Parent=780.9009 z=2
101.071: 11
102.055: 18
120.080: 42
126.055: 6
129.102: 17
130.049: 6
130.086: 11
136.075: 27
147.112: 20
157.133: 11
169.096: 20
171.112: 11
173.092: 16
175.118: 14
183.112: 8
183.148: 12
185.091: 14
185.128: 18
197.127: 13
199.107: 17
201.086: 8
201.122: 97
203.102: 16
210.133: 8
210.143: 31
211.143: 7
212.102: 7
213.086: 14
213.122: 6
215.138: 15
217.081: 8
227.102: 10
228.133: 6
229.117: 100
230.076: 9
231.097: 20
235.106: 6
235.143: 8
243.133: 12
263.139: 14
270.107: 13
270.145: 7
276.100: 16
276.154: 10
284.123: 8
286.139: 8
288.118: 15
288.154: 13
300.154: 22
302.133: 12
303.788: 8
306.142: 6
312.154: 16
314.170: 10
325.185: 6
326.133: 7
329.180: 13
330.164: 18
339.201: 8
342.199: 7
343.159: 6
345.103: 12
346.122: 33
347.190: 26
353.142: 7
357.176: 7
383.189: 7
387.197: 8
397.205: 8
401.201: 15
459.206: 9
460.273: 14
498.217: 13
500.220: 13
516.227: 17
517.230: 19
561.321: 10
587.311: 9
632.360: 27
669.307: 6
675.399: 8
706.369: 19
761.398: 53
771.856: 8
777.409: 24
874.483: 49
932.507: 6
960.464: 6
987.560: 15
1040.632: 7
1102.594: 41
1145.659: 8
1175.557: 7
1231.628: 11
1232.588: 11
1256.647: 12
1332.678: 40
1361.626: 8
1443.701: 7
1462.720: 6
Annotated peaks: 147.112 = y1 +K, 276.154 = y2 +E, 347.190 = y3 +A, 460.273 = y4 +I, 561.321 = y5 +T, 632.360 = y6 +A, 761.398 = y7 +E, 874.483 = y8 +L, 987.560 = y9 +L, 1102.594 = y10 +D, 1231.628 = y11 +E, 1332.678 = y12 +T, 229.117 = b2 +VE, 330.164 = b3 +T, 459.206 = b4 +E, 129.102 = y1-H2O, 130.086 = y1-NH3, 329.180 = y3-H2O, 1443.701 = y13-H2O, 312.154 = b3-H2O, 669.307 = b6-H2O, 201.122 = a2, 284.123 = int EAT-H2O, 302.133 = int EAT, 314.170 = int LEA, 342.199 = int DLL, 346.122 = int TED, 102.055 = imm. E
Top hit: VETEDLLEATIAEK
Certainty: 0.99
Runners-up: none found
Monoisotopic mass: 1559.7930 Da
Mass error: -3.7 ppm
Matched intensity: 45%
Cleavages seen: 12 of 13
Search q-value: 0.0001
Neutral mass: 1559.787 Da
Order not shown by the fragments: V1-E2

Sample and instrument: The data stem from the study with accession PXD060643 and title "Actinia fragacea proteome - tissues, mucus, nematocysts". Origin (species): Actinia fragacea. Experimental condition: extract: SDT buffer protein extract, trypsin digest. The digestion used trypsin. Fragment spectra were generated by HCD and measured on Q Exactive HF.